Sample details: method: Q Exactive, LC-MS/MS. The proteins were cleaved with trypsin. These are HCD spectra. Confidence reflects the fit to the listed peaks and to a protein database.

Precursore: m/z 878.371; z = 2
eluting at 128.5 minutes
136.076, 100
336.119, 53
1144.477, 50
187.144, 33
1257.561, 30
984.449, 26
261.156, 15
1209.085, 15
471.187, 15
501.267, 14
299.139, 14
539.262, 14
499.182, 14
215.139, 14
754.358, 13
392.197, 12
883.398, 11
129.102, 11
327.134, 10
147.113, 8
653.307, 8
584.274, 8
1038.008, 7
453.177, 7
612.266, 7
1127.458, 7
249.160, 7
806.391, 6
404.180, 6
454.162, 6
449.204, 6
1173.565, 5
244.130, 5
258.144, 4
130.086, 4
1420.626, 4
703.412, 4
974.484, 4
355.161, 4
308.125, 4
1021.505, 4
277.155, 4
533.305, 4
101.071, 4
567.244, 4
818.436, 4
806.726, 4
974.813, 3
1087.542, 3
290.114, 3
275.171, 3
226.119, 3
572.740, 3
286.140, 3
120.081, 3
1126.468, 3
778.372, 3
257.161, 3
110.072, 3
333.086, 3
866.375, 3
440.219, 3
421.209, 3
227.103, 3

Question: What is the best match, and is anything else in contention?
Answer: GDYYLC[Carbamidomethyl]TETNFMNK [99%]

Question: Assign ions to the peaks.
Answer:
m/z 136.08: imm(Y)
m/z 336.12: b3
m/z 1144.48: y9
m/z 1257.56: y10
m/z 984.45: y8
m/z 261.16: y2
m/z 471.19: a4
m/z 299.14: int YY-CO
m/z 539.26: y4
m/z 499.18: b4
m/z 754.36: y6
m/z 392.20: y3
m/z 883.40: y7
m/z 129.10: y1-H2O
m/z 327.13: int YY
m/z 147.11: y1
m/z 653.31: y5
m/z 584.27: a5
m/z 612.27: b5
m/z 1127.46: y9-NH3
m/z 249.16: int YL-CO
m/z 244.13: y2-NH3
m/z 130.09: y1-NH3
m/z 1420.63: y11
m/z 308.13: a3
m/z 277.16: int YL
m/z 572.74: y9^2
m/z 120.08: imm(F)
m/z 1126.47: y9-H2O
m/z 866.38: y7-NH3
m/z 440.22: int YYL

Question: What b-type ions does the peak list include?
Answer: b3, b4 and b5.

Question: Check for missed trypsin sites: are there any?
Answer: None.

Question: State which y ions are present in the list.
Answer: y1, y2, y3, y4, y5, y6, y7, y8, y9, y10 and y11.